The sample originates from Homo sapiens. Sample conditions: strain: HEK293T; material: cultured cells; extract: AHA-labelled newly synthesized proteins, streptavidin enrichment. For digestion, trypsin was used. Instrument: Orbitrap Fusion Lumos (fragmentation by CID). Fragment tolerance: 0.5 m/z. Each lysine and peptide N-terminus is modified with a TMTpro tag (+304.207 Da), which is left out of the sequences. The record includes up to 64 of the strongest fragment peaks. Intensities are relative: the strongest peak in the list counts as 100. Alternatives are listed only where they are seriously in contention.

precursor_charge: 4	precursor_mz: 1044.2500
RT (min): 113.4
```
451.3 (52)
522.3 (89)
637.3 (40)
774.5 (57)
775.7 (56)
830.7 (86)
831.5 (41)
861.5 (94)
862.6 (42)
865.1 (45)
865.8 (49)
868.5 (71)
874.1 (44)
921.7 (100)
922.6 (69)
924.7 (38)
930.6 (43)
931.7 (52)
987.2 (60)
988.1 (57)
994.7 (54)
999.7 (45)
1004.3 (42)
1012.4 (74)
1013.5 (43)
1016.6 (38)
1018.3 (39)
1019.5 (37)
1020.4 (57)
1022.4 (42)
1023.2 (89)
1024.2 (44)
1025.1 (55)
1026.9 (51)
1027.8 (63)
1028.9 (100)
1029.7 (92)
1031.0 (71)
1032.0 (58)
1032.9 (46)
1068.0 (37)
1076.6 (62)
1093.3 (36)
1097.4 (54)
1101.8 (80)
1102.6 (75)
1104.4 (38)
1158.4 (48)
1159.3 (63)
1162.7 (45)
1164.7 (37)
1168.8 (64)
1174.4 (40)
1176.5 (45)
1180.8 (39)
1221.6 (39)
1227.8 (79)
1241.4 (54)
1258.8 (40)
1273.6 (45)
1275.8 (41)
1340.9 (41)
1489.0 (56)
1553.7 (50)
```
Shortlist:
* NLELSPEGEEQESLLQPDQPSPEFTFQYDPSYR: probable
Molecular formula: C179[13C]7H274N42[15N]2O65
Share of listed intensity explained: 16%
Cleavages seen: 9 of 32
Taxon: Homo sapiens
Fragment ions: y4 (522.3), y5 (637.3), y9 (1176.5), y18(2+) (1101.8), y19(2+) (1158.4), b4 (774.5), b5 (861.5), b9 (1273.6), b19(2+) (1221.6), b5+i (862.6)